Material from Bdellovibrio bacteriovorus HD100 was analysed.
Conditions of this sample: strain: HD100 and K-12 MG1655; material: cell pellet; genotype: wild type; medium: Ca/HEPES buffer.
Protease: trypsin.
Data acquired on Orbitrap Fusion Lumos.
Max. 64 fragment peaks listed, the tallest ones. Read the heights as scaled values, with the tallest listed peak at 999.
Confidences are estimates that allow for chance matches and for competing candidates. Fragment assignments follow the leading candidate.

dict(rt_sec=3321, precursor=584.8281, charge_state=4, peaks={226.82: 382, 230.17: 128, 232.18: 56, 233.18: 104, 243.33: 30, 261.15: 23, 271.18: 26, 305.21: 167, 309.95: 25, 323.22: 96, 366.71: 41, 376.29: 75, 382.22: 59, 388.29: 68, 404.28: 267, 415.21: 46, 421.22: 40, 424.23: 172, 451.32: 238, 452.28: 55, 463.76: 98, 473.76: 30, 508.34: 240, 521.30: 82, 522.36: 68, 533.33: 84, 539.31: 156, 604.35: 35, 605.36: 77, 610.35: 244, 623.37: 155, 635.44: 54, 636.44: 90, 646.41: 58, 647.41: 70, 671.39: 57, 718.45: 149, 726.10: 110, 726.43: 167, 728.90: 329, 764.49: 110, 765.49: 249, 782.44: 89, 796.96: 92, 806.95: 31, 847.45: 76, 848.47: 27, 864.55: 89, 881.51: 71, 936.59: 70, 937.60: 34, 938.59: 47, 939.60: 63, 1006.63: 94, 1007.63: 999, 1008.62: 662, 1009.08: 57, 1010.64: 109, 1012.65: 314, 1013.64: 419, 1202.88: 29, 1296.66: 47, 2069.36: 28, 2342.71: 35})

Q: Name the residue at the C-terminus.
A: Lysine [K].

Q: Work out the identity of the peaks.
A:
451.32  y1+ +K[TMTpro]
508.34  y2+ +G
623.37  y3+ +D
452.28  b1+ +[TMTpro]-F
539.31  b2+ +S
610.35  b3+ +A
671.39  b7++
728.90  b8++ +D
806.95  b10++ +VG
605.36  y3-H2O+
382.22  y5-H2O++
521.30  b2-H2O+
848.47  b11-H2O++
305.21  tag ion

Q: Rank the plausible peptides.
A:
1. [TMTpro]-FSAPSK[TMTpro]DDVGTDGK[TMTpro] (confidence 0.99)

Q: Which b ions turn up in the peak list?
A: b1, b2, b3, b7, b8 and b10.

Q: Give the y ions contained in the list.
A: y1, y2 and y3.

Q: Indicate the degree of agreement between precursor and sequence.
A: theoretical_mz=584.8283; error=-0.4 ppm.

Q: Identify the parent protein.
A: VWFA domain-containing protein (Bd0625, Q6MQ58), residues 45 to 58.